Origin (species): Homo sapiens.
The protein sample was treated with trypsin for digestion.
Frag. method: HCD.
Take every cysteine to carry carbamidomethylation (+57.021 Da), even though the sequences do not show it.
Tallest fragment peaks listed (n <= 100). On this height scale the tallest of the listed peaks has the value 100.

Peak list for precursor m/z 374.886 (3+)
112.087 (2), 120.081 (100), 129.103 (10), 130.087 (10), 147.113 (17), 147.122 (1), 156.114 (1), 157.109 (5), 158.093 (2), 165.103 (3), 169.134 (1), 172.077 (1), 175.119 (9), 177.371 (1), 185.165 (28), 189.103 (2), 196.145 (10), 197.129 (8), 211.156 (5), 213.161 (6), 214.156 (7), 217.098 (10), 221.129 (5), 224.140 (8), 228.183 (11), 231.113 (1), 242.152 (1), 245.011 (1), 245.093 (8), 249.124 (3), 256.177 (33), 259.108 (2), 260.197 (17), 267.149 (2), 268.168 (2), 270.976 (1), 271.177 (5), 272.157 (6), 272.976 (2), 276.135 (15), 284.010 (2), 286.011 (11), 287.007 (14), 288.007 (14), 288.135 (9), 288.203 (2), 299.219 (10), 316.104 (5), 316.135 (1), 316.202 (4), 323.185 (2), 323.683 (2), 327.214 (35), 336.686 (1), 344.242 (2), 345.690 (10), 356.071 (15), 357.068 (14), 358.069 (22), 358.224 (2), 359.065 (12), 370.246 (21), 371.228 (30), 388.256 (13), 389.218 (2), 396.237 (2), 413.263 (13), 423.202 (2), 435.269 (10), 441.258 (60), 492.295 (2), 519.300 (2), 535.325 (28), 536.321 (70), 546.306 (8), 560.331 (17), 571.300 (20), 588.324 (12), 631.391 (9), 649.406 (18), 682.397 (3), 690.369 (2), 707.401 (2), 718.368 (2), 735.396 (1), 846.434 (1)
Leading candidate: RVANFFQIK [0.99]
Mods: none
Elemental formula: C53H83N15O12
Theoretical neutral mass: 1121.6346 Da
Protein: Regulator of G-protein signaling 9 (RGS9, O75916)
Position in protein: 628-636
Observed mass: 1121.636 Da
Peak labels:
imm. R-NH3: 112.087
imm. F: 120.081
y1-H2O: 129.103
y1-NH3: 130.087
y1: 147.113
QI-CO internal: 214.156
a2: 228.183
QI internal: 242.152
b2: 256.177
y2: 260.197
y4++: 268.168
FQ internal: 276.135
a3: 299.219
b3: 327.214
y3-H2O: 370.246
y3-NH3: 371.228
y3: 388.256
FQI internal: 389.218
a4: 413.263
FFQ internal: 423.202
b4: 441.258
y4: 535.325
a5: 560.331
b5-NH3: 571.300
b5: 588.324
y5: 682.397
a6: 707.401
b6-NH3: 718.368
b6: 735.396
b7-NH3: 846.434